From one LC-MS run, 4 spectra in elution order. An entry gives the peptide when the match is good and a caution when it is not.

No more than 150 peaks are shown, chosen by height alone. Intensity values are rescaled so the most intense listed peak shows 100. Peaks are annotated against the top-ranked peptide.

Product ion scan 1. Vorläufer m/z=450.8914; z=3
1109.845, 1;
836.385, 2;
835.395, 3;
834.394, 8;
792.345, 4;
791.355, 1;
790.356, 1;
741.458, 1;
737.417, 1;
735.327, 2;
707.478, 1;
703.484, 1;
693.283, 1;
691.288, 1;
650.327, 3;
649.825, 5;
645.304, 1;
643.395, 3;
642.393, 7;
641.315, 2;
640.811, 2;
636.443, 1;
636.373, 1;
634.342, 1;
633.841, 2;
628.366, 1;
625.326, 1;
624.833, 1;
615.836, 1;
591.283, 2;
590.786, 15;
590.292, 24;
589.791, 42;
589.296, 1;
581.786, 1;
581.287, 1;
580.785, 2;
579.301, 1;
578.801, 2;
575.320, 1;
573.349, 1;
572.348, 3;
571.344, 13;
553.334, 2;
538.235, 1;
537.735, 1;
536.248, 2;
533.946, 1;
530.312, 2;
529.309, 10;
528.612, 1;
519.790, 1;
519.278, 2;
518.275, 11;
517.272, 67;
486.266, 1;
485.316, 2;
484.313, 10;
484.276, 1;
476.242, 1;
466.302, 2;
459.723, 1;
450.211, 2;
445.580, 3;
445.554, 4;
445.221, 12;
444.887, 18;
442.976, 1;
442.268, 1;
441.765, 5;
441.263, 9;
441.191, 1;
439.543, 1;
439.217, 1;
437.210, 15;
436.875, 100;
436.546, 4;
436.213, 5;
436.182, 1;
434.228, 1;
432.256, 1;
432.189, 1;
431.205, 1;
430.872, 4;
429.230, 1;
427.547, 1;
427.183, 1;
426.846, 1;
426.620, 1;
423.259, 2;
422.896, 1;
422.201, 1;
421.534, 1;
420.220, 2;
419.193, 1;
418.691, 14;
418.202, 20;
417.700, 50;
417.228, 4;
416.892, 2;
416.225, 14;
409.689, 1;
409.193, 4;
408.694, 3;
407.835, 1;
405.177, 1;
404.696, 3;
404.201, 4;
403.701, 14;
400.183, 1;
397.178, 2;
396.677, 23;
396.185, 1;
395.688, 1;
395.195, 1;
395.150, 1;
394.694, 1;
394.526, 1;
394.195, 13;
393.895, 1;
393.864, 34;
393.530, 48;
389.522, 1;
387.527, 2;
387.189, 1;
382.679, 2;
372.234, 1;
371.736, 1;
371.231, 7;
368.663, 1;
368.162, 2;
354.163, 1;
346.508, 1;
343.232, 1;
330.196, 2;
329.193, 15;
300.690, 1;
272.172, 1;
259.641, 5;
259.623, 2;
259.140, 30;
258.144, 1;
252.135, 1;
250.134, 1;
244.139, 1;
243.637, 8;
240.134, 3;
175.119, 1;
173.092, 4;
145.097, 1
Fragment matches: none made
Candidate sequences: no reliable match
Observed mass: 1349.652 Da

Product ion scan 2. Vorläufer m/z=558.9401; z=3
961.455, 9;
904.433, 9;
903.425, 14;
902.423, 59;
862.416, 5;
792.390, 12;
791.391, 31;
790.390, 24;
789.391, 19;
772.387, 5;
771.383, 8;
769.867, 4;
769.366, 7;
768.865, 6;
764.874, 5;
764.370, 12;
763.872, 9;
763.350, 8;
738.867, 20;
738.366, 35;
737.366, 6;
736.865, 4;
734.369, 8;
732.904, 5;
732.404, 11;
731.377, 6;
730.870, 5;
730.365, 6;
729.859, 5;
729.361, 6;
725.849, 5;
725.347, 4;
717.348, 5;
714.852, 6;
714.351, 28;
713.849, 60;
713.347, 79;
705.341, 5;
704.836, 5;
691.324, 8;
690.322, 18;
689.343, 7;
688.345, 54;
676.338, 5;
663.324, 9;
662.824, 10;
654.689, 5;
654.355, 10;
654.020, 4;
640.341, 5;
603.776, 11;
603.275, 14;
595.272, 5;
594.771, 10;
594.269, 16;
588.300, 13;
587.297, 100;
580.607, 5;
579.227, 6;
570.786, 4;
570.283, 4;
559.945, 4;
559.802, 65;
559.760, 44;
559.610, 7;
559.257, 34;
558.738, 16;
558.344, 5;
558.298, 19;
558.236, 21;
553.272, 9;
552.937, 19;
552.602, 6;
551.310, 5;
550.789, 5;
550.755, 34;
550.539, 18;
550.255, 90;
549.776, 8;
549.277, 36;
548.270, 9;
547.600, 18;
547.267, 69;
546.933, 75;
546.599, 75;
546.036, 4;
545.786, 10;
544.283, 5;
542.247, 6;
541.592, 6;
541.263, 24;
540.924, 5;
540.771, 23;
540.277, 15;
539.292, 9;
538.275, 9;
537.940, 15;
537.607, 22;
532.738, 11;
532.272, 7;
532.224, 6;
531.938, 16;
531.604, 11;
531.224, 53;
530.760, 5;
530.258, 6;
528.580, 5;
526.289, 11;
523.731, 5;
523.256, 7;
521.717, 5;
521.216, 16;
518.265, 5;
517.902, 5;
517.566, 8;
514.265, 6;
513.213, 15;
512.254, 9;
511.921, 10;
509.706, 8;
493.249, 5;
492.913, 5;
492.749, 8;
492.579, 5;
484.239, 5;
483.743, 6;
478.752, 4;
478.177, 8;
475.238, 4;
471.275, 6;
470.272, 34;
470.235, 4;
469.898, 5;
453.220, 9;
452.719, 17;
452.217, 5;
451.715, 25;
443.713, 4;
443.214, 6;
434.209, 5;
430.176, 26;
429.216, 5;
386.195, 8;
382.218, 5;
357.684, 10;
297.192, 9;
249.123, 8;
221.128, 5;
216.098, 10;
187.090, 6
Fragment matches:
| m/z | ion |
|---|---|
| 470.272 | y4 |
| 357.684 | y6++ +PM[Oxidation] |
| 771.383 | y7 +G |
| 386.195 | y7++ |
| 725.347 | y12++ |
| 382.218 | b3 +PQR |
| 961.455 | b8 |
| 603.275 | b10++ +PM[Oxidation] |
| 594.269 | b10-H2O++ |
| 537.607 | prec-CH4SO+++ |
| 552.937 | prec-H2O+++ |
| 471.275 | y4 isotope |
| 537.940 | prec-CH4SO+++ isotope |
| 538.275 | prec-CH4SO+++ 2nd isotope |
| 553.272 | prec-H2O+++ isotope |
| 594.771 | b10-H2O++ isotope |
| 595.272 | b10-H2O++ 2nd isotope |
| 603.776 | b10++ isotope |
| 725.849 | y12++ isotope |
| 772.387 | y7 isotope |
Candidate sequences:
1. PQRPFYDGPM[Oxidation]PTPR - 50%
Observed mass: 1673.798 Da

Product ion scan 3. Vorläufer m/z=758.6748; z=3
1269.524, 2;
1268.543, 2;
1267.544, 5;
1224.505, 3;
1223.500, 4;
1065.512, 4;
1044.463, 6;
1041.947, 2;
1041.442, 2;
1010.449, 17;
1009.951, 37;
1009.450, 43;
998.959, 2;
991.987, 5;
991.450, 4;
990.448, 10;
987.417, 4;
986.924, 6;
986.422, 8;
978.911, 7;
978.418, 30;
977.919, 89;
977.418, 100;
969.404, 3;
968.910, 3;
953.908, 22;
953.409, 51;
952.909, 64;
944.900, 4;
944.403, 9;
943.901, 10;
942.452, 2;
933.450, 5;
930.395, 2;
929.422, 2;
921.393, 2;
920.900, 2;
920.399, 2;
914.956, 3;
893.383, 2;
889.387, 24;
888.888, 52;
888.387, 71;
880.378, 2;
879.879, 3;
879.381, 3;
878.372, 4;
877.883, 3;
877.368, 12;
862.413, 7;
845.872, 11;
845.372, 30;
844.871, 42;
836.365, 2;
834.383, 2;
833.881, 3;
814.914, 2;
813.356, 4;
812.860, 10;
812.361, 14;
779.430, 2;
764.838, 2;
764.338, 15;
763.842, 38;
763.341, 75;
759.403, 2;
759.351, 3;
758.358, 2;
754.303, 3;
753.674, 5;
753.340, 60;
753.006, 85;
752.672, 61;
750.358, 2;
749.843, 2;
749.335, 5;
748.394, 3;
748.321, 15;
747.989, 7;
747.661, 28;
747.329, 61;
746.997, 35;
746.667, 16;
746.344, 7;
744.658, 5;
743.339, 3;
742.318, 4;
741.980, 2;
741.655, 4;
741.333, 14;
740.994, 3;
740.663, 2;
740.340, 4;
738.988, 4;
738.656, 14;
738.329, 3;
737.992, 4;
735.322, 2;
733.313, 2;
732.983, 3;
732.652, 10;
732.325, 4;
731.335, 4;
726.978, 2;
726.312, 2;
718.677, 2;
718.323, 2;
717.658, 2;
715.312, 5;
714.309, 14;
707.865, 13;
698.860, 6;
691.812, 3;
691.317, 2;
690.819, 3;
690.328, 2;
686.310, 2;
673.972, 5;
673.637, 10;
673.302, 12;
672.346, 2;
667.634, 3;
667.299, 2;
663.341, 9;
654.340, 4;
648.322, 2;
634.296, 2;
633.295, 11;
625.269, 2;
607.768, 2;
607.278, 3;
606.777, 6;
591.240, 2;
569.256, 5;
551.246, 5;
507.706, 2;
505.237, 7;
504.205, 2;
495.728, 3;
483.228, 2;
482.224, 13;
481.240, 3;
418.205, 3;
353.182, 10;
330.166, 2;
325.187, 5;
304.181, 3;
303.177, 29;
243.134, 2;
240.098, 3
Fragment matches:
| m/z | ion |
|---|---|
| 303.177 | y2 +QR |
| 418.205 | y3 +D |
| 505.237 | y4 +S |
| 633.295 | y5 +Q |
| 748.321 | y6 +D |
| 877.368 | y7 +E |
| 990.448 | y8 +L |
| 495.728 | y8++ |
| 763.341 | y13++ |
| 844.871 | y14++ +Y |
| 888.387 | y15++ +S |
| 952.909 | y16++ +E |
| 1009.450 | y17++ +I |
| 673.302 | y17+++ |
| 836.365 | y14-NH3++ |
| 943.901 | y16-H2O++ |
| 240.098 | b2-NH3 |
| 353.182 | b3-NH3 |
| 481.240 | b4-H2O |
| 482.224 | b4-NH3 |
| 569.256 | b5-NH3 |
| 731.335 | b6-H2O |
| 732.325 | b6-NH3 |
| 1267.544 | b11-NH3 |
| 752.672 | prec-H2O+++ |
| 243.134 | internal IE |
| 330.166 | internal IES |
| 304.181 | y2 isotope |
| 483.228 | b4-NH3 isotope |
| 634.296 | y5 isotope |
| 673.637 | y17+++ isotope |
| 673.972 | y17+++ 2nd isotope |
| 753.006 | prec-H2O+++ isotope |
| 753.340 | prec-H2O+++ 2nd isotope |
| 753.674 | prec-H2O+++ 3rd isotope |
| 763.842 | y13++ isotope |
| 764.338 | y13++ 2nd isotope |
| 764.838 | y13++ 3rd isotope |
| 845.372 | y14++ isotope |
| 845.872 | y14++ 2nd isotope |
| 878.372 | y7 isotope |
| 879.381 | y7 2nd isotope |
| 880.378 | y7 3rd isotope |
| 888.888 | y15++ isotope |
| 889.387 | y15++ 2nd isotope |
| 944.403 | y16-H2O++ isotope |
| 944.900 | y16-H2O++ 2nd isotope |
| 953.409 | y16++ isotope |
| 953.908 | y16++ 2nd isotope |
| 991.450 | y8 isotope |
| 1009.951 | y17++ isotope |
| 1010.449 | y17++ 2nd isotope |
| 1268.543 | b11-NH3 isotope |
Candidate sequences:
1. QQIESYPTDSILEDQSDQR + a sodium ion in place of a proton (+21.982 Da) (site open) - 90%
Observed mass: 2273.003 Da

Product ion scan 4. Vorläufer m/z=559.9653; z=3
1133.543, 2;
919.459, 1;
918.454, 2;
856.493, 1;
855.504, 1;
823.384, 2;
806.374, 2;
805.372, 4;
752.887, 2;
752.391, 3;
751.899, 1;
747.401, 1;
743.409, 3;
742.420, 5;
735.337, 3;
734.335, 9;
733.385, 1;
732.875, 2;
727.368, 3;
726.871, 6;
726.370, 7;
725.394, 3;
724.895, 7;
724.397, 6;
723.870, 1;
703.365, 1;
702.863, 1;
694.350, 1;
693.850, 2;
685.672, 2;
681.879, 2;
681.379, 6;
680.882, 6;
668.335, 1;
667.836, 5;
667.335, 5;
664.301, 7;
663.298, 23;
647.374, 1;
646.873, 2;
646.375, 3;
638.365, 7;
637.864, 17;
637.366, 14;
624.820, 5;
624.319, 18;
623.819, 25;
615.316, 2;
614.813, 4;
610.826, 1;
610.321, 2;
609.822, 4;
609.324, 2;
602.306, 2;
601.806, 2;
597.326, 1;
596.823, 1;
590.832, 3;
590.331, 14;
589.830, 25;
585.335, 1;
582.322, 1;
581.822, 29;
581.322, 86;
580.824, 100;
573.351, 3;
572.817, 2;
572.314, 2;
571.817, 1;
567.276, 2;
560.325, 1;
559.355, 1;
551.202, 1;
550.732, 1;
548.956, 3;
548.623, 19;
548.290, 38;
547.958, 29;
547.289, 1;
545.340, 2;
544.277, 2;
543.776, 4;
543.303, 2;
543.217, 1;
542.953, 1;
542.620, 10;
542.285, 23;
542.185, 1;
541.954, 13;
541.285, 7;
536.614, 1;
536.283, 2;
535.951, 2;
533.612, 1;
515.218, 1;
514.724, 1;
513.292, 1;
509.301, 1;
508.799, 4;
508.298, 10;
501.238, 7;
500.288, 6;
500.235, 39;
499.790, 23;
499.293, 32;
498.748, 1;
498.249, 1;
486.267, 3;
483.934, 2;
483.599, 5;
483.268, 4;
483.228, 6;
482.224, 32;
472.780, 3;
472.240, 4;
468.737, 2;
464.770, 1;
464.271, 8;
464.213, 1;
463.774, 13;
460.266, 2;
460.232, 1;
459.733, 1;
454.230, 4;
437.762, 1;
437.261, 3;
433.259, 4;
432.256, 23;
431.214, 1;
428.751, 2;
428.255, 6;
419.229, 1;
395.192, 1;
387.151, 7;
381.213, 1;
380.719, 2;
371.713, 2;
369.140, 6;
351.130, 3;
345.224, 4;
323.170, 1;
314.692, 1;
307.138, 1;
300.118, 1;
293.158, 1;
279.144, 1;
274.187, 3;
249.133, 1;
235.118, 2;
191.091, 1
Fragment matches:
| m/z | ion |
|---|---|
| 274.187 | y2 +VR |
| 345.224 | y3 +A |
| 432.256 | y4 +S |
| 545.340 | y5 +L |
| 380.719 | y7++ +NT |
| 437.261 | y8++ +L |
| 472.780 | y9++ +A |
| 508.298 | y10++ +A |
| 589.830 | y11++ +Y |
| 646.375 | y12++ +L |
| 680.882 | y13++ +S[Dehydrated] |
| 724.397 | y14++ +S |
| 483.268 | y14+++ |
| 387.151 | b4 |
| 500.235 | b5 +L |
| 663.298 | b6 +Y |
| 734.335 | b7 +A |
| 805.372 | b8 +A |
| 918.454 | b9 +L |
| 1133.543 | b11 +NT |
| 314.692 | y6-H2O++ |
| 742.420 | y7-H2O |
| 743.409 | y7-NH3 |
| 371.713 | y7-H2O++ |
| 855.504 | y8-H2O |
| 856.493 | y8-NH3 |
| 428.255 | y8-H2O++ |
| 428.751 | y8-NH3++ |
| 463.774 | y9-H2O++ |
| 499.293 | y10-H2O++ |
| 580.824 | y11-H2O++ |
| 637.366 | y12-H2O++ |
| 637.864 | y12-NH3++ |
| 300.118 | b3-H2O |
| 369.140 | b4-H2O |
| 482.224 | b5-H2O |
| 472.240 | a5 |
| 419.229 | internal LYAA |
| 433.259 | y4 isotope |
| 437.762 | y8++ isotope |
| 464.271 | y9-H2O++ isotope |
| 464.770 | y9-H2O++ 2nd isotope |
| 483.228 | b5-H2O isotope |
| 483.599 | y14+++ isotope |
| 483.934 | y14+++ 2nd isotope |
| 499.790 | y10-H2O++ isotope |
| 500.288 | y10-H2O++ 2nd isotope |
| 501.238 | b5 isotope |
| 508.799 | y10++ isotope |
| 509.301 | y10++ 2nd isotope |
| 581.322 | y11-H2O++ isotope |
| 581.822 | y11-H2O++ 2nd isotope |
| 582.322 | y11-H2O++ 3rd isotope |
| 590.331 | y11++ isotope |
| 590.832 | y11++ 2nd isotope |
| 638.365 | y12-NH3++ isotope |
| 646.873 | y12++ isotope |
| 647.374 | y12++ 2nd isotope |
| 664.301 | b6 isotope |
| 681.379 | y13++ isotope |
| 681.879 | y13++ 2nd isotope |
| 724.895 | y14++ isotope |
| 725.394 | y14++ 2nd isotope |
| 735.337 | b7 isotope |
| 806.374 | b8 isotope |
| 919.459 | b9 isotope |
Candidate sequences:
1. ETSS[Dehydrated]LYAALNTLSAVR - 65%
2. ETSSLYAALNT[Dehydrated]LSAVR - 15%
3. ETS[Dehydrated]SLYAALNTLSAVR - 5%
These differ only in where the modification sits.
Observed mass: 1676.874 Da

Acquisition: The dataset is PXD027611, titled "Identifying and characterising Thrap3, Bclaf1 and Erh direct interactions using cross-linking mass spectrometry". Species of origin: Mus musculus. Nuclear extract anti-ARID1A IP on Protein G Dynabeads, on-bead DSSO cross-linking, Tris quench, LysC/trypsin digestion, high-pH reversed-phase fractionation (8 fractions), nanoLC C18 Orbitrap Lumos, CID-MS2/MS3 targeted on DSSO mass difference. Digestion of the proteins employed trypsin. Instrument: Orbitrap Fusion Lumos; fragmentation: CID.